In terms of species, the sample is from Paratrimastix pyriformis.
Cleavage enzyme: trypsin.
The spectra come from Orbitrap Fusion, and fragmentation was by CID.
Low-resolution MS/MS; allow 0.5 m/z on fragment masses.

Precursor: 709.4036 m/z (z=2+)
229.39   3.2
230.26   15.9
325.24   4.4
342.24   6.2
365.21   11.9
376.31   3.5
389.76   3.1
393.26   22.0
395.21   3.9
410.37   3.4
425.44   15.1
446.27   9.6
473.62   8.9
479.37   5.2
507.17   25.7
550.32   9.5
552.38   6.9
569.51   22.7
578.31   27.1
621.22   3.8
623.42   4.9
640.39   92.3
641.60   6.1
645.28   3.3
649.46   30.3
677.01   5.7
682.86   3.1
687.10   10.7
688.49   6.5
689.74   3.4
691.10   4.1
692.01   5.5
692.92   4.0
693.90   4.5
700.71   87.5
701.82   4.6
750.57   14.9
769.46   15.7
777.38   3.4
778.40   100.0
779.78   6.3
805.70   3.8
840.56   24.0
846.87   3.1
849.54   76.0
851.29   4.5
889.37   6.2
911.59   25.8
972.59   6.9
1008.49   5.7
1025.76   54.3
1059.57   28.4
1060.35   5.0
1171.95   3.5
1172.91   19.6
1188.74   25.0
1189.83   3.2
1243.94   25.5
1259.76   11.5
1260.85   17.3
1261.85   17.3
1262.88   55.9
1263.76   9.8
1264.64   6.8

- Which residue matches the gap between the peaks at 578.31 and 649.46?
  Observed 71.15, residue mass 71.04, matched to alanine (A).

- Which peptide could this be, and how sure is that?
  1) [TMT6plex]-YNAAEAPLLAR, probability 0.99

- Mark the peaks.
  342.24 is y3-NH3, 365.21 is a1, 393.26 is b1, 479.37 is a2, 507.17 is b2, 550.32 is a3, 552.38 is y5-NH3, 569.51 is y5, 578.31 is b3, 623.42 is y6-NH3, 640.39 is y6, 649.46 is b4, 700.71 is prec-H2O++, 769.46 is y7, 778.40 is b5, 840.56 is y8, 849.54 is b6, 911.59 is y9, 1025.76 is y10, 1059.57 is b8, 1172.91 is b9, 1243.94 is b10

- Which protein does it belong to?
  Dynein outer arm light chain (PAPYR_3749, A0ABQ8ULG1), residues 48 to 58.

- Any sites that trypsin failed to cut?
  None present.

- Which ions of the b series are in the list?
  b1, b2, b3, b4, b5, b6, b8, b9 and b10.

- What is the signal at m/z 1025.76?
  You are looking at y10 at m/z 1025.76, which corresponds to the last 10 residues (NAAEAPLLAR), charge 1+.